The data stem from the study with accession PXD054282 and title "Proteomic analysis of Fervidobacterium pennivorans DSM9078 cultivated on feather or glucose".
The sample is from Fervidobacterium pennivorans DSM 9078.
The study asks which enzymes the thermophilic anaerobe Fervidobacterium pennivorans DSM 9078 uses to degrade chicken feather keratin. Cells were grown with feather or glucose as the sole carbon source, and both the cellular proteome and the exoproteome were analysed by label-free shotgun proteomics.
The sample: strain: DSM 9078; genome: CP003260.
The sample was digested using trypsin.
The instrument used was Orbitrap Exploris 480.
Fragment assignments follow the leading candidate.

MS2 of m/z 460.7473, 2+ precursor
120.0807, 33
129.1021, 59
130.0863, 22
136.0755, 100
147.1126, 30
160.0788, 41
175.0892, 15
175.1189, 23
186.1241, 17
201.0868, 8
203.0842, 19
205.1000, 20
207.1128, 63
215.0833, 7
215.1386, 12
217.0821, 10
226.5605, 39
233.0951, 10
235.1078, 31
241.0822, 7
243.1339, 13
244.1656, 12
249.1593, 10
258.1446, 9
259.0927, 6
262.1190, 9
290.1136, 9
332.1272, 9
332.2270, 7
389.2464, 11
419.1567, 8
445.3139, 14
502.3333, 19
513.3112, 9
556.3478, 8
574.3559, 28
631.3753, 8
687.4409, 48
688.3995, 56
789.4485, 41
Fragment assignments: 175.1189 y1; 205.1000 a2; 215.0833 b2-H2O; 233.0951 b2; 262.1190 a3; 290.1136 b3; 389.2464 y3; 419.1567 b4; 502.3333 y4; 631.3753 y5; 688.3995 y6; 789.4485 y7
Candidate: MTGEITLR
Assignment confidence: very strong, 99%
Chemical formula: C38H69N11O13S
Monoisotopic mass: 919.4797 Da
Cleavages seen: 6 of 7
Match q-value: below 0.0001
Measured neutral mass: 919.480 Da
Cleavage: one end was not made by the enzyme
Order taken from the database: T6-L7